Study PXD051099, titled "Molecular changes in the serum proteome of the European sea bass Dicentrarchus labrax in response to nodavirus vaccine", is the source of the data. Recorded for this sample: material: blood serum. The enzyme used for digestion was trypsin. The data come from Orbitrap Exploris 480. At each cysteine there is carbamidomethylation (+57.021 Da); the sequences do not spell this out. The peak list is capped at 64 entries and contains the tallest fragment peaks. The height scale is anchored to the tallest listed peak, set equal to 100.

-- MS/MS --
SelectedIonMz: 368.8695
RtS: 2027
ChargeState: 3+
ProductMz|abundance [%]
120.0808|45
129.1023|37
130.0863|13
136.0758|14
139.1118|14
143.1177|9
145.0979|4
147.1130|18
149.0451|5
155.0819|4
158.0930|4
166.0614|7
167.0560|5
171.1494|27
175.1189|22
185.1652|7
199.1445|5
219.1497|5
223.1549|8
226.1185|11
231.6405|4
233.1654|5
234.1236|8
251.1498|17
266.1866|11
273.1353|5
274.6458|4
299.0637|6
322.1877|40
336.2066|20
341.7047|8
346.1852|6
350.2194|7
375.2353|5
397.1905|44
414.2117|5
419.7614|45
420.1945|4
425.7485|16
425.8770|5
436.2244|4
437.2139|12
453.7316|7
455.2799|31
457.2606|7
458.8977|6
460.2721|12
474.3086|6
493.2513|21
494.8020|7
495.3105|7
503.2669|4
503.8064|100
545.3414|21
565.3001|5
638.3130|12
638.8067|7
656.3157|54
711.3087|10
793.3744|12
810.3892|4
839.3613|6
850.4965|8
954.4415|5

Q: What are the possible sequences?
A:
1. VVLHYFNGR - 0.99

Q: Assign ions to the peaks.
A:
175.1189  y(1)
346.1852  y(3)
493.2513  y(4)
656.3157  y(5)
793.3744  y(6)
397.1905  y(6)^2+
453.7316  y(7)^2+
503.2669  y(8)^2+
199.1445  b(2)
158.0930  y(1)-NH3
171.1494  a(2)
350.2194  int. VLH
414.2117  int. LHY
120.0808  immonium F
136.0758  immonium Y

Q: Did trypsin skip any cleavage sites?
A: Zero.

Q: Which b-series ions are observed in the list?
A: b2.

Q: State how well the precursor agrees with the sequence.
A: Using the theoretical m/z of 368.8698, one obtains an error of -0.9 ppm.

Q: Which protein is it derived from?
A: Glutathione S-transferase (gsta.1, A0A8C4DC55), residues 5 to 13.